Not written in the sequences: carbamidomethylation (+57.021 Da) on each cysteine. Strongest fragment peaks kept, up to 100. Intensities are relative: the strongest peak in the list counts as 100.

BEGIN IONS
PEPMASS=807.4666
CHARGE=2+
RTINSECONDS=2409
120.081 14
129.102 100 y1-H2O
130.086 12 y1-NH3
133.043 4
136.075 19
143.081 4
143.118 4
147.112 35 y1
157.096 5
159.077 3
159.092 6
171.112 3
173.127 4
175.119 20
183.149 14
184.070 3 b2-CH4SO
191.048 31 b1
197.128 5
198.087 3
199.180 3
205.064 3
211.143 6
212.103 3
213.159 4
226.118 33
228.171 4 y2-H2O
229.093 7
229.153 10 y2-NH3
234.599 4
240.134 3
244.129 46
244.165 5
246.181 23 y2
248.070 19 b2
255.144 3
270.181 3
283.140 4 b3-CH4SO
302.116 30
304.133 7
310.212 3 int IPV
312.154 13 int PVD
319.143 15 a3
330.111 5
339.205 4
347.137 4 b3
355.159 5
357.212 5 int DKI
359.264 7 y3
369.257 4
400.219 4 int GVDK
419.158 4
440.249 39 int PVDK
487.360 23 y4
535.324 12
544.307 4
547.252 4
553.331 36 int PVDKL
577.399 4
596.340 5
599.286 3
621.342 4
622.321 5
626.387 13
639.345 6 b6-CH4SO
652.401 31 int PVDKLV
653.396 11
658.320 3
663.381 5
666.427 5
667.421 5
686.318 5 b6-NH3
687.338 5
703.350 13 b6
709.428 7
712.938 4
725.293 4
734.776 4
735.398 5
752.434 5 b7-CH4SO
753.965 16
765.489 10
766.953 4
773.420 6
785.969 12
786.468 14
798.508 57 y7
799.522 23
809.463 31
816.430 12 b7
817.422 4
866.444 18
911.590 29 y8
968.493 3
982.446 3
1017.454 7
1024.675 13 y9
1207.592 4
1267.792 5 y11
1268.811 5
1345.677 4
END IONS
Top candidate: [Carbamyl]-M[Oxidation]GVDKIIPVDKLVK
Probability: 0.99
Alternatives: none in contention
Modified residues: carbamylation on the N-terminus and oxidation on M1
Theoretical neutral mass: 1612.9222 Da
Taxon: Homo sapiens
Stretches of unproven order: D4-K5, P8-D10

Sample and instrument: Origin (species): Homo sapiens. Recorded for this sample: material: lung tissue; clinical group: lung squamous cell carcinoma tumor; method: label-free LC-MS/MS, Q Exactive, basic reversed-phase fractionation; fraction: bRPLC fraction 10. Protease for the digest: trypsin. Method used for fragmentation: HCD.